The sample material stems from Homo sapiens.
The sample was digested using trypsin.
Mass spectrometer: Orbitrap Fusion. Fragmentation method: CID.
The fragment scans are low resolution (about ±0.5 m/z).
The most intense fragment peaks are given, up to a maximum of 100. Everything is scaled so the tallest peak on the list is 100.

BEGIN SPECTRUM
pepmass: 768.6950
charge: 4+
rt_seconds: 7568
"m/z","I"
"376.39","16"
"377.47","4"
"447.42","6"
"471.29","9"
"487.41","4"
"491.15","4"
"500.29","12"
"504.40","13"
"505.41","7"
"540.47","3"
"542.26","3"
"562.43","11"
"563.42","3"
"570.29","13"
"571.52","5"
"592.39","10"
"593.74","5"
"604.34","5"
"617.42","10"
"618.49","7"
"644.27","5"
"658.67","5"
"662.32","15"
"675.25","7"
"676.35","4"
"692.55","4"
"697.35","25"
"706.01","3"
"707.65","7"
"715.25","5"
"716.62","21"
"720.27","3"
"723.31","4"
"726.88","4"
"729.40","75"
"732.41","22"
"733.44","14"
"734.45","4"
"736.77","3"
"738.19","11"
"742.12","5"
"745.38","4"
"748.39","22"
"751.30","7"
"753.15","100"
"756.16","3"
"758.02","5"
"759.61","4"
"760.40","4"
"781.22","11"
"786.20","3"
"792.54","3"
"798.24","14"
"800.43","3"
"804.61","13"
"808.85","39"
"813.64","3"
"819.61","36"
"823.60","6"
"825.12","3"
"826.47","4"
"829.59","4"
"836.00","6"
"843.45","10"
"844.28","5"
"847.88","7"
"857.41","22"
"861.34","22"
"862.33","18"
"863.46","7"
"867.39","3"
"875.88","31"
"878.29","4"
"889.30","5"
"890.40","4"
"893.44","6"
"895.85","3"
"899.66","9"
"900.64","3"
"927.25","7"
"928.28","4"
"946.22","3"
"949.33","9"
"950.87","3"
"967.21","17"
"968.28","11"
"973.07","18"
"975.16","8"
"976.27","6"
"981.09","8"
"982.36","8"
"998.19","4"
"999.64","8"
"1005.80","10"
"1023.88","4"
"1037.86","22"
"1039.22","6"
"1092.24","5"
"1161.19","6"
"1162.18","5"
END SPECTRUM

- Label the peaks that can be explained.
  y1: 376.39
y1 M+1: 377.47
y2: 504.40
b3: 604.34
y3: 617.42
b9^2: 729.40
y4: 732.41
y12^2: 808.85
b18^3: 819.61
y5-H2O: 843.45
y5-H2O M+1: 844.28
b12^2: 875.88
b20^3: 899.66
b14^2: 981.09
b15^2: 1037.86

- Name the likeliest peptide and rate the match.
  [TMT6plex]-NM[Oxidation]LPSTPLK[TMT6plex]PPVPNLHEDIQK[TMT6plex]
Est. probability: 99%

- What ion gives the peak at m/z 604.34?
  Peak at m/z 604.34, assigned b3: the first 3 residues (NML), charge 1+.

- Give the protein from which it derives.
  Protein transport protein Sec24A (SEC24A, O95486), residues 358 to 378.

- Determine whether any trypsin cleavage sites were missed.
  None.